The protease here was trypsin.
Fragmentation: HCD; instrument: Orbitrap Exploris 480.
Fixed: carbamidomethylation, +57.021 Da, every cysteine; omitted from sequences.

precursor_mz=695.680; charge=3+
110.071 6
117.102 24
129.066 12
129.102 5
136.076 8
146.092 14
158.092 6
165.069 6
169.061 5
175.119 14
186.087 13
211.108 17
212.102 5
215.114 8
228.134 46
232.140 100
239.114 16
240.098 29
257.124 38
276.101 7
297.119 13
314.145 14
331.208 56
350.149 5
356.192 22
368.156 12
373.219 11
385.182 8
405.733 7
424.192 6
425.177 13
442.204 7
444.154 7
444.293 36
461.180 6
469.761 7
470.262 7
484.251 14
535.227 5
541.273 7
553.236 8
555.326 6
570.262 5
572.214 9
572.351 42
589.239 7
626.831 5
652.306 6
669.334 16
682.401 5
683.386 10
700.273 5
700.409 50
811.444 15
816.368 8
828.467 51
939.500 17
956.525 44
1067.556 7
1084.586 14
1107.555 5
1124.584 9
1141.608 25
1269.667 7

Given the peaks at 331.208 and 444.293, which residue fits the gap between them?
The peaks are 113.085 apart, matching leucine or isoleucine (L/I) with residue mass 113.084.

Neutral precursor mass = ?
2084.018 Da, from (m/z − 1.00728) × 3.

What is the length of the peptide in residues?
18 residues long.

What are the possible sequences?
VQQQGQM(ox)QGQQQQQIVGR
P(correct): 99%

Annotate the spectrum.
* 158.092 = y1-NH3
* 175.119 = y1
* 186.087 = QG internal
* 211.108 = b2-NH3
* 215.114 = y2-NH3
* 228.134 = b2
* 232.140 = y2
* 257.124 = QQ internal
* 276.101 = QM(ox) internal
* 314.145 = QQG internal
* 331.208 = y3
* 356.192 = b3
* 385.182 = QQQ internal
* 442.204 = QQQG internal
* 444.293 = y4
* 461.180 = QGQM(ox) internal
* 484.251 = b4
* 541.273 = b5
* 555.326 = y5-NH3
* 572.351 = y5
* 652.306 = b6-NH3
* 669.334 = b6
* 683.386 = y6-NH3
* 700.409 = y6
* 811.444 = y7-NH3
* 816.368 = b7
* 828.467 = y7
* 939.500 = y8-NH3
* 956.525 = y8
* 1067.556 = y9-NH3
* 1084.586 = y9
* 1124.584 = y10-NH3
* 1141.608 = y10
* 1269.667 = y11

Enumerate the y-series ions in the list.
y1, y2, y3, y4, y5, y6, y7, y8, y9, y10 and y11.

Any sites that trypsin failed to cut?
No site was missed.

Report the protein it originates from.
BnaC01g19310D protein (BnaC01g19310D, A0A078GVU3, Brassica napus), residues 132 to 149.

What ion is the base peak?
The signal at m/z 232.140 corresponds to y2, namely the last 2 residues (GR), charge 1+.